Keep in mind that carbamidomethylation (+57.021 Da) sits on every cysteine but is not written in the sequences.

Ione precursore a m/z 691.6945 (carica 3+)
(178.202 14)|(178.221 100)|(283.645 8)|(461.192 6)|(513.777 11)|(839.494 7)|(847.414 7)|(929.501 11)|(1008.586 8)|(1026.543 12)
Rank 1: GK[+114.0429]LM[+15.9949]PNLYPPETIADGVK
Match probability: 0.60
Lower-ranked matches: -
Observed mass: 2072.062 Da
Fragment assignments:
y9 929.501
y10 1026.543
y10++ 513.777

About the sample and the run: Species sampled: Homo sapiens. Protease used: trypsin. Spectra from Orbitrap Fusion Lumos, fragmentation method HCD.